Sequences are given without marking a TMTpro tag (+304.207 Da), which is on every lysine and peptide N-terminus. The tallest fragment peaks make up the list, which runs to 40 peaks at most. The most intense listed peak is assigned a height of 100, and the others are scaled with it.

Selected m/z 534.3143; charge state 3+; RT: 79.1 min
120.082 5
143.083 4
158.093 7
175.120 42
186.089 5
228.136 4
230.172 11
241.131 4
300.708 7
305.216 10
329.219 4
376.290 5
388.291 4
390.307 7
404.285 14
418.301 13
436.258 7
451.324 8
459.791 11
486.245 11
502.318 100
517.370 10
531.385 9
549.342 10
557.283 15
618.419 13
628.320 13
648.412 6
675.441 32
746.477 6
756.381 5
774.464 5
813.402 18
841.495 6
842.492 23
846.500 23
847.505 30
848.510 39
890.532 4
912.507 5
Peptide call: VLTGLGGAAASSHR, 99%
Molecular formula: C62[13C]7H118N20[15N]2O21 | Theoretical neutral mass: 1599.9017 Da | Precursor error: +12.1 ppm | Cleavages seen: 10 of 13 | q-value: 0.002 | Protein: HEAT repeat-containing protein 5B (Heatr5b, Q8C547) | Location: 163-176 | Neutral mass: 1599.921 Da
Identified fragments: 158.093 = y1-NH3; 175.120 = y1; 186.089 = internal GGA; 228.136 = internal GLG; 305.216 = whole tag; 376.290 = a1; 404.285 = b1; 486.245 = y4; 517.370 = b2; 557.283 = y5; 618.419 = b3; 628.320 = y6; 675.441 = b4; 756.381 = y8; 813.402 = y9

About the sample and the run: The biological source of the sample is Mus musculus. The sample: run type: fraction series; material: hippocampus; fraction: 13. Cleavage enzyme: trypsin. Spectra were recorded on Orbitrap Exploris 480 using HCD fragmentation.